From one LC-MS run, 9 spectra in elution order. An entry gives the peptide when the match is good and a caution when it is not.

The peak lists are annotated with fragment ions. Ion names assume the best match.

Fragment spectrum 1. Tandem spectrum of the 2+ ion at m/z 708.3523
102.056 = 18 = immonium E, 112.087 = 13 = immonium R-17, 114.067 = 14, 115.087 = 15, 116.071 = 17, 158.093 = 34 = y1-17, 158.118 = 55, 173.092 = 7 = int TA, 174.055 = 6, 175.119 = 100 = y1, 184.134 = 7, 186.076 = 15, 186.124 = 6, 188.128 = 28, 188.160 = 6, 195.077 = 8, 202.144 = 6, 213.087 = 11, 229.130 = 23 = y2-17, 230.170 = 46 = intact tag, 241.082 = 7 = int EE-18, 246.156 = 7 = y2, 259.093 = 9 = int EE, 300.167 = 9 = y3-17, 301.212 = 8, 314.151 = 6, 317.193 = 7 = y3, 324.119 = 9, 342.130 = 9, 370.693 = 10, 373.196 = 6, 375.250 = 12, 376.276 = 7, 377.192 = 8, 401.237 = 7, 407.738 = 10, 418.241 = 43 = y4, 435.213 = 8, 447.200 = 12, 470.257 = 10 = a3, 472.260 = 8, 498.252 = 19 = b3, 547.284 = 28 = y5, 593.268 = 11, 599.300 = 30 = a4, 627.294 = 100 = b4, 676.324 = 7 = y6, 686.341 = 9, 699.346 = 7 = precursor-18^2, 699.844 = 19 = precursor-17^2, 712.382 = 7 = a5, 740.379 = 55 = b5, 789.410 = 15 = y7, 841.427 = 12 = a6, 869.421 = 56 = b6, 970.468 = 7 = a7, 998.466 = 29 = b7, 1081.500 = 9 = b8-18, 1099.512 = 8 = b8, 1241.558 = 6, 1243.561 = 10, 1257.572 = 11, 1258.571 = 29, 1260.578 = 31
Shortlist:
- (tmt)-D(-h2o)GNELEETAAR (confidence 0.85)

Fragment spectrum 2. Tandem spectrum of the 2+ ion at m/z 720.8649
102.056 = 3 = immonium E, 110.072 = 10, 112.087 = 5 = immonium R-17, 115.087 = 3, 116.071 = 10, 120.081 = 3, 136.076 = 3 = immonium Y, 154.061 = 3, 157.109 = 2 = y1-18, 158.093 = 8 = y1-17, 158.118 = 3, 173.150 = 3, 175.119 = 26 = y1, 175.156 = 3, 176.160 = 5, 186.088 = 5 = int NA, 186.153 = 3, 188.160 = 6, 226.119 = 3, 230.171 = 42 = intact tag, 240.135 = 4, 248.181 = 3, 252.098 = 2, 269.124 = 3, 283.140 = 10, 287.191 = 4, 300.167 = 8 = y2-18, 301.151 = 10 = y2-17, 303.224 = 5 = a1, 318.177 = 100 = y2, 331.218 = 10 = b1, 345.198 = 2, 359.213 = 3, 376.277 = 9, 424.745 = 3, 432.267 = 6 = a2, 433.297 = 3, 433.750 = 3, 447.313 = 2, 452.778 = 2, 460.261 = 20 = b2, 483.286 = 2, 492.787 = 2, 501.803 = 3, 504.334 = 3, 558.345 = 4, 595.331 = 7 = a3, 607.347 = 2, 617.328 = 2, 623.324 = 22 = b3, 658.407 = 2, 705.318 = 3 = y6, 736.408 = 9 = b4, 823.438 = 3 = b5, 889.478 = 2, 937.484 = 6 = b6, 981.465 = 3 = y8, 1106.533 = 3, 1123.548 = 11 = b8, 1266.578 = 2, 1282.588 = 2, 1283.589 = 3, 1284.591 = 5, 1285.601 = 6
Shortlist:
- (tmt)-TEYLSNADE(me)R (confidence 0.90)

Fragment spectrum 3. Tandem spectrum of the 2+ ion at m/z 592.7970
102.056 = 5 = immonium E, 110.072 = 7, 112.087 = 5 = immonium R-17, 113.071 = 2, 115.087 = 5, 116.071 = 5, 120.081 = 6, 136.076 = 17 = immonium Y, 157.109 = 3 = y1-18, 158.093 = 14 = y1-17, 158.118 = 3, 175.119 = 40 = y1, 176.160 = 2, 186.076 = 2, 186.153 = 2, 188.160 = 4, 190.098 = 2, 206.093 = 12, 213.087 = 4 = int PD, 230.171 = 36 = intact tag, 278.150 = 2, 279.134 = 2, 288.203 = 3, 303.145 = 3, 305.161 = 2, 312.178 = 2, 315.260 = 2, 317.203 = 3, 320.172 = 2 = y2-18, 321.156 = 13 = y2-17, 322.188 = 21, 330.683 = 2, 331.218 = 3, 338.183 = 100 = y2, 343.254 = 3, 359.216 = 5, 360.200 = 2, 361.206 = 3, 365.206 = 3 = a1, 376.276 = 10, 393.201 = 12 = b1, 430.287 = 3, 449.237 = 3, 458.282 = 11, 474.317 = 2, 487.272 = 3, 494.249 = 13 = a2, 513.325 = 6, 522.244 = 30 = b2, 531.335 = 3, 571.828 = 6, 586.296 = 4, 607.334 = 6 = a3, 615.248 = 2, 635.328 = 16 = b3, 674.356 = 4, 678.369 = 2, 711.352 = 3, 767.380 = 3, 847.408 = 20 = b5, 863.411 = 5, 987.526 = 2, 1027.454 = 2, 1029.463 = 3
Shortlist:
- (tmt)-M(diox)ELPDYR (confidence 0.90)

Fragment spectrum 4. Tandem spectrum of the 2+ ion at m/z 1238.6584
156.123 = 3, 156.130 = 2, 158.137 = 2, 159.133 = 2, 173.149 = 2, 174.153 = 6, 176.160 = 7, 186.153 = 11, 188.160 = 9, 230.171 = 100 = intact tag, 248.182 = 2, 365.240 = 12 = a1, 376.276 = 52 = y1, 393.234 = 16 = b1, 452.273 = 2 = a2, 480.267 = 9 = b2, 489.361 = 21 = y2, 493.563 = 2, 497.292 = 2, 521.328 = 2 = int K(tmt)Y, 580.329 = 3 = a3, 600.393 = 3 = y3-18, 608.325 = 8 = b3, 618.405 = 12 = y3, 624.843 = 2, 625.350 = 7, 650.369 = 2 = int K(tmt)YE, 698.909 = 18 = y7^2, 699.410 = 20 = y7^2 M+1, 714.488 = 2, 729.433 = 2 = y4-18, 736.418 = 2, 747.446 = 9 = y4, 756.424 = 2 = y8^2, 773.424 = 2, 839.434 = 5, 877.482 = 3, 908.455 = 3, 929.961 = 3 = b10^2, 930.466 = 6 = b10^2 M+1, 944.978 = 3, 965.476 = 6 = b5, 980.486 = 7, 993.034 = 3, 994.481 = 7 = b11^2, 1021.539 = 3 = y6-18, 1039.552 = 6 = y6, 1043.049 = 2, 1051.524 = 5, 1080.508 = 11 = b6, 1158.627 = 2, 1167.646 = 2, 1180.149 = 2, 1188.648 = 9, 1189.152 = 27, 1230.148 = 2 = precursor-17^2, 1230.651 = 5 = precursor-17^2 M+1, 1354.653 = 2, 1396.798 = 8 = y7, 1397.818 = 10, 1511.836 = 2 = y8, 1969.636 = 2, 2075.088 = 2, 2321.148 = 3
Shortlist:
- (tmt)-YSQK(succ)EDK(tmt)YEEEIK(tmt) (confidence 0.75)

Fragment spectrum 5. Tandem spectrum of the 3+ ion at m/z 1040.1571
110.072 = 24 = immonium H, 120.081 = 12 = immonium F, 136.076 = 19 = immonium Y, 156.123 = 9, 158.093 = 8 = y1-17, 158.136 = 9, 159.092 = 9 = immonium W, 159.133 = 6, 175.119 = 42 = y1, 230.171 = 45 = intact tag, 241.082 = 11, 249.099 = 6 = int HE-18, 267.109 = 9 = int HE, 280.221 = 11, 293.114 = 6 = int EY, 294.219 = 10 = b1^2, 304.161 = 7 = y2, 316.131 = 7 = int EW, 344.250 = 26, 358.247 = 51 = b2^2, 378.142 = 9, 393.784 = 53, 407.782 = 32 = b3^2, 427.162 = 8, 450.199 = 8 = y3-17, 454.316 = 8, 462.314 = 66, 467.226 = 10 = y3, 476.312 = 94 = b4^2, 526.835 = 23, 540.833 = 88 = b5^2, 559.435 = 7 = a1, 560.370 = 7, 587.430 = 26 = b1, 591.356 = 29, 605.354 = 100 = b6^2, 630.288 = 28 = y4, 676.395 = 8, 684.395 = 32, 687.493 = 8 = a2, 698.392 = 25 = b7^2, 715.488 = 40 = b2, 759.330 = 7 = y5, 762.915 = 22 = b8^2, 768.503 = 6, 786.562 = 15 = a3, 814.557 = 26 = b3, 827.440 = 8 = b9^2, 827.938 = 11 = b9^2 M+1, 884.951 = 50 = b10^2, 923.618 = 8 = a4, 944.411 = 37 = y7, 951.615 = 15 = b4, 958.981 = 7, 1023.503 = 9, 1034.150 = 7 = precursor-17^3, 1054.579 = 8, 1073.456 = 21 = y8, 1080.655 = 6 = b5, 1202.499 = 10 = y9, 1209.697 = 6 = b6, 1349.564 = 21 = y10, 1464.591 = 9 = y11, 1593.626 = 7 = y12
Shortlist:
- (tmt)-K(tmt)QVHEEWEEDFEEGQEYYER picked at isotope +1 (confidence 0.99)

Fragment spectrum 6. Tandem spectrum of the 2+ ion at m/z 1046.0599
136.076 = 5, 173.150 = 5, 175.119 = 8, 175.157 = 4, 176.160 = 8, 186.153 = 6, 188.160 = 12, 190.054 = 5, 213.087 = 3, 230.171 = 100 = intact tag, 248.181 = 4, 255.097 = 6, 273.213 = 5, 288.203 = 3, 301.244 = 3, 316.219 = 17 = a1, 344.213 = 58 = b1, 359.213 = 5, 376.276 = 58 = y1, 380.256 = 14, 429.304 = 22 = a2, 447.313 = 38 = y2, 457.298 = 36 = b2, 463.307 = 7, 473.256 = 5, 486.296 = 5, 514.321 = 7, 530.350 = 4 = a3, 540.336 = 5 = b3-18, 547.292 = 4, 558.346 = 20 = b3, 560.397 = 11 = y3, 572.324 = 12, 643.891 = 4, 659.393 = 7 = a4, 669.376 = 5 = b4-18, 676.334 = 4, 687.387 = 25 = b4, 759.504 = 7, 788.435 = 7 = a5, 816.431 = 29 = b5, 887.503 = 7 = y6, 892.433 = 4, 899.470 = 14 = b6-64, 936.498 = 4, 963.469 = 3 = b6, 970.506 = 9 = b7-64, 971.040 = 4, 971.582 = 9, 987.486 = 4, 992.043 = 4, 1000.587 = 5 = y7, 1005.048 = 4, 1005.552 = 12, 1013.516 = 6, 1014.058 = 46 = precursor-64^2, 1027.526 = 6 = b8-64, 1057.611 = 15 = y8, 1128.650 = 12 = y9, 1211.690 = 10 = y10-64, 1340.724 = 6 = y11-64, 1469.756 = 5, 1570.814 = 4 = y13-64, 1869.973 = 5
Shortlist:
- (tmt)-NLTEEM(ox)AGLD(-h2o)ETIAK(tmt) (confidence 0.70)
- (tmt)-NLTEEM(ox)AGLDET(-h2o)IAK(tmt) (confidence 0.10)
- (tmt)-NLTEEM(ox)AGLDE(-h2o)TIAK(tmt) (confidence 0.10)

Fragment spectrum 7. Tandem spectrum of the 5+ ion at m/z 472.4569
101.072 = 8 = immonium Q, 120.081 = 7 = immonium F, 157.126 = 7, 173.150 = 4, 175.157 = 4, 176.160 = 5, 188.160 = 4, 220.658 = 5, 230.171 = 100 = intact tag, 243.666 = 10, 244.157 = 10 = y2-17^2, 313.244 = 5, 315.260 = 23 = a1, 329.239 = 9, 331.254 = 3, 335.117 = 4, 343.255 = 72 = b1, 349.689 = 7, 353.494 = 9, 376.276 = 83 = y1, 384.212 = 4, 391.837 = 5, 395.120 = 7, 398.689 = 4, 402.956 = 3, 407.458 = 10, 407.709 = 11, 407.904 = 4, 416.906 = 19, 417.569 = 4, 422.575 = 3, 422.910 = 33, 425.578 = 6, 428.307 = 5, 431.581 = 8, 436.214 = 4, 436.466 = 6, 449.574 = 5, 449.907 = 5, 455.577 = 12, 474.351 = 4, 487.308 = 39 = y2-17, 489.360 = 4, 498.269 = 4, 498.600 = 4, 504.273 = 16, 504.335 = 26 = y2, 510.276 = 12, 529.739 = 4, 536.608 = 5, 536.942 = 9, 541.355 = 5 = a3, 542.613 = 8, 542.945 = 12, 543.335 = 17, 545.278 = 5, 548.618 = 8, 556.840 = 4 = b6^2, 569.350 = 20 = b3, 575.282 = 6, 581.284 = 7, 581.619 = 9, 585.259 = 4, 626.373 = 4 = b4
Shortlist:
- (tmt)-IPEGEK(tmt)VDFDDIQK(tmt) plus a calcium ion in place of two protons (+37.947 Da), site not determined (confidence 0.40)

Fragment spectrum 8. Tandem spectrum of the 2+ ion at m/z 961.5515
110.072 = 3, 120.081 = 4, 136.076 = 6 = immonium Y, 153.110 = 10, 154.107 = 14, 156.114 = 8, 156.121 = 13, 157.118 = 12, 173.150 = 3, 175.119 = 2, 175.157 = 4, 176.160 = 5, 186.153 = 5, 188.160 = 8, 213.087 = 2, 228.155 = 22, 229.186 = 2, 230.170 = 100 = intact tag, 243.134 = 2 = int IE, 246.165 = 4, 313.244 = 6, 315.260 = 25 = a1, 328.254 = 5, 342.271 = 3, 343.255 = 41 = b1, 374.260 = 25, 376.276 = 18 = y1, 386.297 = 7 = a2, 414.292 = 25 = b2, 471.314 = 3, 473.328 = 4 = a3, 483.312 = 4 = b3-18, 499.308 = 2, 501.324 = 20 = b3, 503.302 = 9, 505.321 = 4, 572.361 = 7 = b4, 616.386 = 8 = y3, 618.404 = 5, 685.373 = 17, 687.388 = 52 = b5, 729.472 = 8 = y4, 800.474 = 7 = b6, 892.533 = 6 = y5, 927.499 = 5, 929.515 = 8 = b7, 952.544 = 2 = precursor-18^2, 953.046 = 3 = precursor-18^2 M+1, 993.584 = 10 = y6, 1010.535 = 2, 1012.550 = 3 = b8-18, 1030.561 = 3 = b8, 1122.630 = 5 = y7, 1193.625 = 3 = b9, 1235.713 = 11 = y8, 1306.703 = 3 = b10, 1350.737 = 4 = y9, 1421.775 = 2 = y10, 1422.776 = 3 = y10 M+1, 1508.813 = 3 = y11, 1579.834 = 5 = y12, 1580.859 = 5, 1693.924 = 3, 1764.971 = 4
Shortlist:
- (tmt)-LASADIETYLPE(me)K(tmt) (confidence 0.60)

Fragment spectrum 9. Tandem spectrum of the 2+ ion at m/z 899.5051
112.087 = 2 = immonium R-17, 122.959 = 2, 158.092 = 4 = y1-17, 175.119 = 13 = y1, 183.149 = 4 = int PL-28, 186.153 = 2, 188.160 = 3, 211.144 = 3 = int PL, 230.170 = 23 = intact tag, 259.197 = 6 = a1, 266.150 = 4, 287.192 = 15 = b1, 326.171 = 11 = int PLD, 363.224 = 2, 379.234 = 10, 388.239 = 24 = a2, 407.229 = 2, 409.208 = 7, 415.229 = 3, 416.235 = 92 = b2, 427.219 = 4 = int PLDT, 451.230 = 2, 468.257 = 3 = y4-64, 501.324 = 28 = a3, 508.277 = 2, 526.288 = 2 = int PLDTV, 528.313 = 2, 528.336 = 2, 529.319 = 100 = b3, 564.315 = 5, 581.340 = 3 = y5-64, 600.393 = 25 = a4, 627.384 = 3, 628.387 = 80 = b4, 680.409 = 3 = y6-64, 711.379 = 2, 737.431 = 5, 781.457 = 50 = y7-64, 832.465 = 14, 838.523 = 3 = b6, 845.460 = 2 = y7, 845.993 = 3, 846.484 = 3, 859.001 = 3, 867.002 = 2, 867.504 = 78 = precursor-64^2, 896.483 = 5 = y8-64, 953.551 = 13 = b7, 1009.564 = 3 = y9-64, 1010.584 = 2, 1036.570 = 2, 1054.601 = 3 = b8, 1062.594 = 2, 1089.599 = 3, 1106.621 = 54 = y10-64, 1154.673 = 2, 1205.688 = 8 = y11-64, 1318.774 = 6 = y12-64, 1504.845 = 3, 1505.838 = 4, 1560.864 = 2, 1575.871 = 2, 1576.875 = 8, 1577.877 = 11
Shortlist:
- (tmt)-GELVPLDTVLD(-h2o)M(ox)LR (confidence 0.90)

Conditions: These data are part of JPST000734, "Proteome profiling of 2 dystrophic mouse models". The sample is from Mus musculus. Sample conditions: strain: C57BL/6 background; material: tibialis anterior muscle; health: mixed: healthy and Duchenne muscular dystrophy models; time: 16 weeks of age; multiplexed genotypes: wild type, mdx, mdx52 (3 mice each); fraction: IEF fraction 33. enzyme=trypsin. The instrument in this experiment was Q Exactive; ions were fragmented by HCD.